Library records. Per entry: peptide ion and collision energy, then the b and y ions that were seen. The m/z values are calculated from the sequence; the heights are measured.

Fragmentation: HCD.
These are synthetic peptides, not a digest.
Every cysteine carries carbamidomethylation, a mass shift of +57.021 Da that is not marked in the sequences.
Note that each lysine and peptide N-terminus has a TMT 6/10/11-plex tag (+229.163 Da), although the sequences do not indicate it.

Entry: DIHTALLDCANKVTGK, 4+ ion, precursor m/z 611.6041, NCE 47
298.174 80 b3²⁺
345.197 100 b1
348.698 62 b4²⁺
376.276 16 y1
384.216 25 b5²⁺
433.297 19 y2
440.758 4 b6²⁺
458.281 99 b2
495.839 4 y5²⁺
534.345 30 y3
552.861 7 y6²⁺
554.814 2 b8²⁺
588.379 6 y7²⁺
595.340 24 b3
633.413 12 y4
668.395 11 y8²⁺
696.388 6 b4
725.908 7 y9²⁺
767.425 4 b5
782.450 3 y10²⁺
880.509 1 b6

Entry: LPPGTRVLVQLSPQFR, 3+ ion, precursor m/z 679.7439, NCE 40
175.119 50 y1
274.153 2 y4²⁺
322.187 8 y2
343.254 100 b1
426.269 14 b6²⁺
440.307 8 b2
450.246 3 y3
475.803 3 b7²⁺
532.345 8 b8²⁺
547.299 25 y4
581.879 12 b9²⁺
594.381 10 b4
634.331 25 y5
645.908 24 b10²⁺
671.901 3 y11²⁺
695.429 6 b5
702.450 8 b11²⁺
722.425 3 y12²⁺
745.966 12 b12²⁺
747.415 23 y6
750.936 3 y13²⁺
799.462 22 y14²⁺
847.989 84 y15²⁺
851.530 3 b6
875.473 30 y7
932.056 7 b15²⁺
974.542 29 y8
1087.626 28 y9
1186.694 20 y10
1290.810 2 b10

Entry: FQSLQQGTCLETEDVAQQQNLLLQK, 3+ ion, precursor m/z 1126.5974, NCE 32
376.276 100 y1
377.239 9 b1
504.334 94 y2
505.297 7 b2
592.329 18 b3
617.418 100 y3
705.413 33 b4
730.502 69 y4
833.472 58 b5
843.586 24 y5
957.629 44 y6
961.530 65 b6
1018.552 21 b7
1085.688 36 y7
1119.600 34 b8
1213.747 31 y8
1279.630 17 b9
1341.805 20 y9
1392.714 15 b10
1393.731 8 y22²⁺
1412.842 26 y10
1521.757 20 b11

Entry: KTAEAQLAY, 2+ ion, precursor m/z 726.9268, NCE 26
182.081 4 y1
253.118 4 y2
366.202 1 y3
444.781 9 b4²⁺
480.300 10 b5²⁺
544.329 100 b6²⁺
600.871 87 b7²⁺
636.390 70 b8²⁺
888.555 2 b4
959.593 3 b5
1087.651 5 b6
1200.735 1 b7

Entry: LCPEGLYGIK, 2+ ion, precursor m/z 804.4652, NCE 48
343.254 100 b1
376.276 64 y1
489.360 14 y2
503.285 59 b2
546.381 33 y3
553.326 3 y8²⁺
600.338 2 b3
709.445 21 y4
729.380 17 b4
786.402 29 b5
822.529 3 y5
879.550 7 y6
899.486 10 b6
1062.549 2 b7
1105.646 4 y8
1119.571 3 b8

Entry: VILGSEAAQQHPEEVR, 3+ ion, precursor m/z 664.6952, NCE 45
175.119 56 y1
274.187 68 y2
315.166 3 y5²⁺
329.239 100 b1
383.696 1 y6²⁺
403.230 19 y3
442.323 97 b2
532.273 9 y4
555.407 47 b3
612.428 52 b4
629.325 80 y5
699.460 37 b5
766.384 15 y6
828.503 46 b6
894.443 5 y7
899.540 21 b7
970.577 8 b8
1022.501 2 y8
1093.538 2 y9
1098.636 2 b9
1164.576 1 y10

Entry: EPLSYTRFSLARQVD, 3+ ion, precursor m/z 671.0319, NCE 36
134.045 11 y1
233.113 12 y2
359.213 80 b1
361.172 5 y3
456.266 8 b2
517.273 10 y4
538.801 24 b7²⁺
546.301 6 y9²⁺
569.350 22 b3
588.310 27 y5
612.335 6 b8²⁺
655.851 18 b9²⁺
656.382 62 b4
701.394 12 y6
712.393 25 b10²⁺
721.873 6 y12²⁺
747.911 36 b11²⁺
788.426 23 y7
819.445 22 b5
825.962 9 b12²⁺
826.941 100 y14²⁺
920.493 11 b6
935.495 37 y8

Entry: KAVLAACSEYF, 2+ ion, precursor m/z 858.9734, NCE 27
166.086 4 y1
329.150 14 y2
471.331 14 b5²⁺
506.850 14 b6²⁺
586.865 22 b7²⁺
630.381 20 b8²⁺
658.465 2 b2
694.902 100 b9²⁺
705.255 1 y5
757.534 6 b3
776.434 37 b10²⁺
870.618 6 b4
941.655 6 b5
1012.692 6 b6
1172.723 3 b7
1259.755 2 b8
1388.797 4 b9

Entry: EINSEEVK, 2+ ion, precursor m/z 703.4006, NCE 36
359.213 100 b1
376.276 86 y1
472.297 44 b2
475.344 49 y2
586.340 31 b3
604.387 28 y3
673.372 11 b4
733.429 15 y4
802.414 59 b5
820.461 30 y5
931.457 74 b6
934.504 63 y6
1030.525 40 b7
1047.588 53 y7